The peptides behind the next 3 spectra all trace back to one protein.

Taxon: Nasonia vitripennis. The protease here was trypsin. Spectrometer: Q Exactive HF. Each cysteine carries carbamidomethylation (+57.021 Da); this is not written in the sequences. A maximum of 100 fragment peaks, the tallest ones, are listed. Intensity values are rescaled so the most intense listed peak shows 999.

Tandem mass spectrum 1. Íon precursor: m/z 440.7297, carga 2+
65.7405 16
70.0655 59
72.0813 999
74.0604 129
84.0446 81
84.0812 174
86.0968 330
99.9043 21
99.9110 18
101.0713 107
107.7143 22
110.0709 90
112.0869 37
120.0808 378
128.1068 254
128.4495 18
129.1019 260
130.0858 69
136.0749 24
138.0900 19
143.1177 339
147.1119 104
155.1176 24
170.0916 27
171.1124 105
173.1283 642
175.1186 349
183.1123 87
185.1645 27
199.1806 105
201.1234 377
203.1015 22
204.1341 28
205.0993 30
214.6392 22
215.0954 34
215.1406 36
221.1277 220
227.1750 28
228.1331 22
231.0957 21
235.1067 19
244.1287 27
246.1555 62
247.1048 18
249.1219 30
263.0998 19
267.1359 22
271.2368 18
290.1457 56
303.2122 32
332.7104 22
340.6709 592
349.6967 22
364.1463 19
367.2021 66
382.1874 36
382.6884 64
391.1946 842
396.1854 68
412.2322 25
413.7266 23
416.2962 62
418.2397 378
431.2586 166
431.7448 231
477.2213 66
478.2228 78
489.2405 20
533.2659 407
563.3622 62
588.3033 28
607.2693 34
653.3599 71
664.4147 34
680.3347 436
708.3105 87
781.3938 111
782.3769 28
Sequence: VTFDKDR
Probability correct: 99%
Competing matches: nothing close
Peak annotations: 175.1186 is y(1), 290.1457 is y(2), 418.2397 is y(3), 533.2659 is y(4), 267.1359 is y(4)++, 680.3347 is y(5), 340.6709 is y(5)++, 391.1946 is y(6)++, 201.1234 is b(2), 382.1874 is y(6)-H2O++, 183.1123 is b(2)-H2O, 173.1283 is a(2), 221.1277 is internal TF-CO, 235.1067 is internal FD-CO, 244.1287 is internal DK, 249.1219 is internal TF, 263.0998 is internal FD, 364.1463 is internal TFD, 72.0813 is immonium V, 74.0604 is immonium T, 84.0812 is immonium K-NH3, 112.0869 is immonium R-NH3, 120.0808 is immonium F

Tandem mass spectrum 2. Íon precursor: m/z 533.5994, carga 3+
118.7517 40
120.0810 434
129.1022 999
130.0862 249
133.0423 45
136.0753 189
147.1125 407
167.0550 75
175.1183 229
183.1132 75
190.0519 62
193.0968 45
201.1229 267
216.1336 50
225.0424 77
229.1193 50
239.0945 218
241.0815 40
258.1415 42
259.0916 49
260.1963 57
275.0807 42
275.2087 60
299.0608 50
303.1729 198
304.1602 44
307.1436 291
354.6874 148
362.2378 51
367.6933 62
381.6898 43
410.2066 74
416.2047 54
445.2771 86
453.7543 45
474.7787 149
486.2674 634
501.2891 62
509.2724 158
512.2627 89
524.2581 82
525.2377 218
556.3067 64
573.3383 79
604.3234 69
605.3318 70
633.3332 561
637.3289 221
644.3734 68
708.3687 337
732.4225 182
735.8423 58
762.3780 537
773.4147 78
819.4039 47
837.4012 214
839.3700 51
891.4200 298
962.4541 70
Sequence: LRTDFEEAQM(ox)SKK
Probability correct: 99%
Competing matches: nothing close
Peak annotations: 147.1125 is y(1), 275.2087 is y(2), 362.2378 is y(3), 509.2724 is y(4), 637.3289 is y(5), 708.3687 is y(6), 354.6874 is y(6)++, 837.4012 is y(7), 486.2674 is b(4), 633.3332 is b(5), 762.3780 is b(6), 381.6898 is b(6)++, 891.4200 is b(7), 962.4541 is b(8), 129.1022 is y(1)-H2O, 130.0862 is y(1)-NH3, 445.2771 is y(4)-CH4SO, 644.3734 is y(6)-CH4SO, 773.4147 is y(7)-CH4SO, 819.4039 is y(7)-H2O, 410.2066 is y(7)-H2O++, 512.2627 is precursor-CH4SO+++, 216.1336 is internal SK, 241.0815 is internal EE-H2O, 259.0916 is internal EE, 120.0810 is immonium F

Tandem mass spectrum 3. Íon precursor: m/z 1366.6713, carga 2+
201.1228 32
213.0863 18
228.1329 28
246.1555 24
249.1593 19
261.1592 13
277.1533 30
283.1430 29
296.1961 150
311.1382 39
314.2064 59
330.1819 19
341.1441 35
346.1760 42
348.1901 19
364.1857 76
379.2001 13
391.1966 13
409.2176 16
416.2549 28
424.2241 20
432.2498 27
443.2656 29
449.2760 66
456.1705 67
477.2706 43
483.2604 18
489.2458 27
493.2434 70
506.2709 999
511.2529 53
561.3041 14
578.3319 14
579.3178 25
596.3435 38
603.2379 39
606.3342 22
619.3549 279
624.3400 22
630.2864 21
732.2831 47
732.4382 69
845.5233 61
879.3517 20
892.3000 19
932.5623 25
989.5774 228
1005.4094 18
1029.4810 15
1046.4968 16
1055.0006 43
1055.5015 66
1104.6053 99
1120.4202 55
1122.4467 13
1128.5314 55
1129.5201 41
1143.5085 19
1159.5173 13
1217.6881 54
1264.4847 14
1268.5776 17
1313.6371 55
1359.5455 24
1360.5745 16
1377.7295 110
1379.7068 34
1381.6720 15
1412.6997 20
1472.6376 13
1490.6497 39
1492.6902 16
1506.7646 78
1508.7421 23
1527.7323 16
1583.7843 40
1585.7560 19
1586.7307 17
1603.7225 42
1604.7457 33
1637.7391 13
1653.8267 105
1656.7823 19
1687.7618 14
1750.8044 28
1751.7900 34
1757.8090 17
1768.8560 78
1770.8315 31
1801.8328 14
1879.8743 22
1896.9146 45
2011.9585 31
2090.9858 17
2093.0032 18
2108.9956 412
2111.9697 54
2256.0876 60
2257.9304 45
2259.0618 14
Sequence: LSLYFPDQDFECLDGSLIIPYAR
Probability correct: 99%
Competing matches: nothing close
Peak annotations: 246.1555 is y(2), 409.2176 is y(3), 506.2709 is y(4), 619.3549 is y(5), 732.4382 is y(6), 845.5233 is y(7), 932.5623 is y(8), 989.5774 is y(9), 1104.6053 is y(10), 1217.6881 is y(11), 1377.7295 is y(12), 1506.7646 is y(13), 1653.8267 is y(14), 1768.8560 is y(15), 1896.9146 is y(16), 2011.9585 is y(17), 2108.9956 is y(18), 1055.0006 is y(18)++, 1128.5314 is y(19)++, 201.1228 is b(2), 314.2064 is b(3), 477.2706 is b(4), 624.3400 is b(5), 489.2458 is y(4)-NH3, 1879.8743 is y(16)-NH3, 2090.9858 is y(18)-H2O, 1046.4968 is y(18)-NH3++, 296.1961 is b(3)-H2O, 606.3342 is b(5)-H2O, 449.2760 is a(4), 596.3435 is a(5), 213.0863 is internal PD, 249.1593 is internal LY-CO, 277.1533 is internal LY, 283.1430 is internal YF-CO, 311.1382 is internal YF, 341.1441 is internal PDQ, 346.1760 is internal SLY-H2O, 364.1857 is internal SLY, 424.2241 is internal LYF, 456.1705 is internal PDQD, 511.2529 is internal SLYF, 603.2379 is internal PDQDF, 732.2831 is internal PDQDFE, 1055.5015 is y(18)++ isotope

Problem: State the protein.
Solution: Glucosidase 2 subunit beta (A0A7M7H643).

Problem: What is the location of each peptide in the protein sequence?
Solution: LSLYFPDQDFECLDGSLIIPYAR (42-64), LRTDFEEAQMSKK (176-188), VTFDKDR (257-263).

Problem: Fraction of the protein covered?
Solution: Of 540 residues, they cover 43 (8%).